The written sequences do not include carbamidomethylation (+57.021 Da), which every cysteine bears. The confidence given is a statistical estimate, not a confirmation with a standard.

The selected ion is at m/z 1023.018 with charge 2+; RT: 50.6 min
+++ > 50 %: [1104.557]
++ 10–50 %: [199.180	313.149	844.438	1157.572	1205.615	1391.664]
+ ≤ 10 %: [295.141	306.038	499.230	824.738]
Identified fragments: 844.438 (y(8)), 1104.557 (y(10)), 1205.615 (y(11)), 1391.664 (y(12)), 199.180 (a(2)), 295.141 (int. PSQ-H2O), 313.149 (int. PSQ), 499.230 (int. PSQW)
Putative peptide: LIDPSQWTPYPDTEAALK
Confidence: low
Not ruled out: -
Observed mass: 2044.021 Da

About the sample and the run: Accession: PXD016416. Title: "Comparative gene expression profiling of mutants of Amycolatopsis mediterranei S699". The biological material was derived from Amycolatopsis mediterranei S699. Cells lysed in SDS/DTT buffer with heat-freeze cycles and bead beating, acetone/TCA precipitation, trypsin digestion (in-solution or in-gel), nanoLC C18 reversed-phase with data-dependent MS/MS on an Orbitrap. Experimental condition: material: cells. Proteins were cut into peptides with trypsin. The peptides were measured on Q Exactive.